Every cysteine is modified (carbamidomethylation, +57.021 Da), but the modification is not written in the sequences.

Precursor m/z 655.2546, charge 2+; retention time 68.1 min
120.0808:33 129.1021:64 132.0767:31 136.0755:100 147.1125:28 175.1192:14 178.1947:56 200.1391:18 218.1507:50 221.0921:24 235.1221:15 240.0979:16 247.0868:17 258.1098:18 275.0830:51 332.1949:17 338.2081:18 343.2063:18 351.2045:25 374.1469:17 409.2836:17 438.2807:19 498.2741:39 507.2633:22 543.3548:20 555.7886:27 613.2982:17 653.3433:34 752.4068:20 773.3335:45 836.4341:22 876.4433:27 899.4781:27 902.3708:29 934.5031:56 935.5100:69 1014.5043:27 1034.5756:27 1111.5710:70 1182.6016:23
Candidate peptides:
#1 EDYECDFGFK, 0.99
Formula: C58H76N12O21S
Calculated monoisotopic mass: 1308.4969 Da
Precursor mass error: -1.7 ppm
Explained intensity: 30%
Bond coverage: 6 of 9
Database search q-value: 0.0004
Protein match: Sortilin-related receptor (SORL1, Q92673)
Protein positions: 680-689
Organism: Homo sapiens
Ions assigned: 120.08 = imm(F) | 129.10 = y_1-H2O | 136.08 = imm(Y) | 147.11 = y_1 | 351.20 = y_3 | 498.27 = y_4 | 613.30 = y_5 | 773.33 = y_6 | 902.37 = y_7
Probable second peptide in the scan: KAPDFVFYAPR (2+), giving 175.12 = y_1 | 200.14 = b_2 | 653.34 = y_5 | 752.41 = y_6 | 899.48 = y_7 | 1014.50 = y_8 | 1182.60 = y_10

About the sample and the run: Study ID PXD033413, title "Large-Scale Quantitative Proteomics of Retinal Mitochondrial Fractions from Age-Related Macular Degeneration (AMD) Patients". The sample originates from Homo sapiens. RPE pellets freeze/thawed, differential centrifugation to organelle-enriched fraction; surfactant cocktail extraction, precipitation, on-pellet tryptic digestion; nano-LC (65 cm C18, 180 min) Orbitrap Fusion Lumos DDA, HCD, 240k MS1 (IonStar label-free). Sample conditions: material: retinal pigment epithelium, organelle-enriched fraction; clinical group: early AMD (Minnesota Grading System stage 2). Cleaved with trypsin. Acquisition instrument: Orbitrap Fusion Lumos.